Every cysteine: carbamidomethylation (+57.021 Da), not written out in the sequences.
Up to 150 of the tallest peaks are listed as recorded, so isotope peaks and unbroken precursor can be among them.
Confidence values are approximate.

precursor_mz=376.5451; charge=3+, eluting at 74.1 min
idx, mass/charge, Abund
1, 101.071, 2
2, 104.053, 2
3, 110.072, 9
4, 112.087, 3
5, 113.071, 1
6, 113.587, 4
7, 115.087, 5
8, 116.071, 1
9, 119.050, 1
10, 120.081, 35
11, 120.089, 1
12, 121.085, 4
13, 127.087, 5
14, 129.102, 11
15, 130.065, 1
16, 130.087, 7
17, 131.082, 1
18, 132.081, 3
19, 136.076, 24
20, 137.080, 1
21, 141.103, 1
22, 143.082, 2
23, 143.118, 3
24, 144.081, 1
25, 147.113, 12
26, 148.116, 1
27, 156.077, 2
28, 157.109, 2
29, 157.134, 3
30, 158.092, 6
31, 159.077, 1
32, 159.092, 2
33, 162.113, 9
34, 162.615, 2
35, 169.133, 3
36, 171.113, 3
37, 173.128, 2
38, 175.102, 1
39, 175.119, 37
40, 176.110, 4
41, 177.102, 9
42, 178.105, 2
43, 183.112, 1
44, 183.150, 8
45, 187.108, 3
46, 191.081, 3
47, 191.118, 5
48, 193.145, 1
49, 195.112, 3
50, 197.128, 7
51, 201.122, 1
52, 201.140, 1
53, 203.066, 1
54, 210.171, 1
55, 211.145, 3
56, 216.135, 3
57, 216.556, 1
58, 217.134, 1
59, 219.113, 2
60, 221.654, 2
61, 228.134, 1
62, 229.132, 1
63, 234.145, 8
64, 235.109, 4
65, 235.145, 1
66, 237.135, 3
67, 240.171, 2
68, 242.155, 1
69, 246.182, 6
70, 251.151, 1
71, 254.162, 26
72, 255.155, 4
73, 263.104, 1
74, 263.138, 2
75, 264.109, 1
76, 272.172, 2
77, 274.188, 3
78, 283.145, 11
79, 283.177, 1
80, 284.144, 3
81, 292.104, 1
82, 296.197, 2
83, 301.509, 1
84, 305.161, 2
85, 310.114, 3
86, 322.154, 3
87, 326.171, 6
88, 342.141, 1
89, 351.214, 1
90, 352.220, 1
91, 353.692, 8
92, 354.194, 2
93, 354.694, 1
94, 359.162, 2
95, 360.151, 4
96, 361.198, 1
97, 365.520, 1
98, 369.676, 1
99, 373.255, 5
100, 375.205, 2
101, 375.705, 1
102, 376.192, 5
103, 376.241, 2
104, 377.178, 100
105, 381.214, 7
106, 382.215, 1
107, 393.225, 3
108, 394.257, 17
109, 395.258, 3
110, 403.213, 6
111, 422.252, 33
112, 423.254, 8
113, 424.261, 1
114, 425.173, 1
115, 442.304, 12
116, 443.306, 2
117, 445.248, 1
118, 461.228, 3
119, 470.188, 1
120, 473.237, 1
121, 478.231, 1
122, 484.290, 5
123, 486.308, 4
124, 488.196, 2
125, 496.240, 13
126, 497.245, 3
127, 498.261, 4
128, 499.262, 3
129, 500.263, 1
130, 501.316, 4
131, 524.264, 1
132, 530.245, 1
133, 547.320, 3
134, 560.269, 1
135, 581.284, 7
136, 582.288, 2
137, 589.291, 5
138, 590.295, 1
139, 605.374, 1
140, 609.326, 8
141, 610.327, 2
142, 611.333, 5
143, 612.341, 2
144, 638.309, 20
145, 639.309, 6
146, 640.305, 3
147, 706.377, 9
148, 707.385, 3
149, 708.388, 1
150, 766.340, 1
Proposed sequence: RPPAPIDFSK (0.99)
Mods: none; Formula: C52H82N14O14; Precursor error: -0.0 ppm; Share of listed intensity explained: 34%; Bonds covered: 8 of 9; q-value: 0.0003
Ions assigned:
112.087 immonium R-NH3
120.081 immonium F
121.085 immonium F+i
129.102 y1-H2O
130.087 y1-NH3
147.113 y1
148.116 y1+i
176.110 b3²⁺
216.135 y2-H2O
234.145 y2
237.135 b2-NH3
251.151 b5-H2O²⁺
254.162 b2
326.171 PID internal
351.214 b3
353.692 y6²⁺
354.194 y6²⁺+i
354.694 y6²⁺+2i
381.214 y3
382.215 y3+i
394.257 a4
395.258 a4+i
422.252 b4
423.254 b4+i
424.261 b4+2i
473.237 PIDF internal
478.231 y4-H2O
496.240 y4
497.245 y4+i
560.269 PIDFS internal
609.326 y5
610.327 y5+i
706.377 y6
707.385 y6+i
708.388 y6+2i

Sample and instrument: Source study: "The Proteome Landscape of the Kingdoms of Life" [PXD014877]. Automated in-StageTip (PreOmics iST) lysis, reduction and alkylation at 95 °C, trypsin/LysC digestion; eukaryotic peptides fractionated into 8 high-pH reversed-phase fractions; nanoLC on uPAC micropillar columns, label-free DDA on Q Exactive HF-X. Conditions of this sample: organism: Gallus gallus; fraction: high-pH fraction 7. Peptides were produced with trypsin as the protease. Fragmentation used: HCD.